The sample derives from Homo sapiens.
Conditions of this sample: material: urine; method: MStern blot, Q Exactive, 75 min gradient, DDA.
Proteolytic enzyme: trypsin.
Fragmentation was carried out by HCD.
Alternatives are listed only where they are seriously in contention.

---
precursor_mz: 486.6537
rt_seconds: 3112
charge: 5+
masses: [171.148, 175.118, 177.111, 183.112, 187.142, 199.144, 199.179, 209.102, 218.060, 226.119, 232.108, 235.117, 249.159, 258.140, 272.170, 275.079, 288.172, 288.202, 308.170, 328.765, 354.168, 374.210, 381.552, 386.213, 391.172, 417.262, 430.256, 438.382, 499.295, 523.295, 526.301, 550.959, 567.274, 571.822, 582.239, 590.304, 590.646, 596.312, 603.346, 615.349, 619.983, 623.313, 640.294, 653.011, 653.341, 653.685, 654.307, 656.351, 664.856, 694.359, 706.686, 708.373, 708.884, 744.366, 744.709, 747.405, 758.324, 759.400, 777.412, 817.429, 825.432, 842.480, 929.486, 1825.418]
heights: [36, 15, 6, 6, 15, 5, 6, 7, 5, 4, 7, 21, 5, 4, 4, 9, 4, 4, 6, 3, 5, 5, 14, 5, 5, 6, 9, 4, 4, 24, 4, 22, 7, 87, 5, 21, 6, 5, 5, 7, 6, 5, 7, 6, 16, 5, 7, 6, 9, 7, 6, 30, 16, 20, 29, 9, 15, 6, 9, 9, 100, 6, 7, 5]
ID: VVGGC(+57.02)VAHPHSWPWQVSLRTR [firm]
Elemental formula: C109H165N35O27S; Calculated mass: 2428.2335 Da; Observed mass: 2428.232 Da
Fragment annotation: 171.148 a2, 175.118 y1, 199.144 b2, 209.102 internal AH, 218.060 internal GC(+57.02), 235.117 internal HP, 275.079 internal GGC(+57.02), 308.170 internal VAH, 381.552 y9 3+, 430.256 y7 2+, 523.295 y8 2+, 571.822 y9 2+, 596.312 y14 3+, 615.349 y5-NH3, 619.983 y15 3+, 653.011 y16 3+, 656.351 y10-NH3 2+, 664.856 y10 2+, 708.373 y11 2+, 744.366 y19 3+, 825.432 y13 2+, 842.480 y7-NH3, 929.486 y15 2+